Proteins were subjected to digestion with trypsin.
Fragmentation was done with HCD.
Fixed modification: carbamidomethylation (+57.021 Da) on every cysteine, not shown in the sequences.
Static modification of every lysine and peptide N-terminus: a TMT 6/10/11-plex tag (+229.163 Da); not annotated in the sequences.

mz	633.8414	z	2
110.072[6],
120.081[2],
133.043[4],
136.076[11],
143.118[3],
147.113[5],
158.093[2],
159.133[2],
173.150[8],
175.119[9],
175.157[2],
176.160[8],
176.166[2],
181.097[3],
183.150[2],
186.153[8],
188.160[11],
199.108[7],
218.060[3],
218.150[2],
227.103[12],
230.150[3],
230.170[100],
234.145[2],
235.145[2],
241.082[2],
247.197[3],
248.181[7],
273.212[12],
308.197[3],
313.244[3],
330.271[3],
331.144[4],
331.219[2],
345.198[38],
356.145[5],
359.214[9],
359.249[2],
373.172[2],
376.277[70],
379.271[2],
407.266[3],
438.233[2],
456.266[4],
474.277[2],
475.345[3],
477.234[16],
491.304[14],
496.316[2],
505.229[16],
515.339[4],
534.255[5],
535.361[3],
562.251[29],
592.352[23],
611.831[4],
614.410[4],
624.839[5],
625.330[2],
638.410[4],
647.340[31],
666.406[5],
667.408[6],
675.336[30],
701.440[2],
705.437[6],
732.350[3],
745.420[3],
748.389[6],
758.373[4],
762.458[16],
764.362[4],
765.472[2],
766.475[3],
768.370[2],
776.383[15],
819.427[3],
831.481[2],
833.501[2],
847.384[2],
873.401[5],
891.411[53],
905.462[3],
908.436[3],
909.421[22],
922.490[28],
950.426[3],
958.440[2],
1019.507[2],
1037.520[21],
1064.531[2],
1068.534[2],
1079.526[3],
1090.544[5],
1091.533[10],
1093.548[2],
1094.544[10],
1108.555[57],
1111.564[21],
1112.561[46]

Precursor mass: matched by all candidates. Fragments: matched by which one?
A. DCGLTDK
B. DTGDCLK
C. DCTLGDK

A fits best. Ion matches (b and y): 12 for A, 4 for B and 8 for C.

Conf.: 99%
Explained peaks: 230.170: whole tag; 376.277: y1; 891.411: b6; 345.198: b1; 647.340: a4; 675.336: b4; 562.251: b3; 922.490: y6; 592.352: y3; 477.234: a2; 505.229: b2; 762.458: y5; 776.383: b5; 491.304: y2; 705.437: y4; 748.389: a5; 534.255: a3; 873.401: b6-H2O; 624.839: precursor-H2O²⁺; 133.043: immonium C(cam); 758.373: b5-H2O; 331.144: internal-CGL; 905.462: y6-NH3; 359.249: y1-NH3; 625.330: precursor-NH3²⁺; 474.277: y2-NH3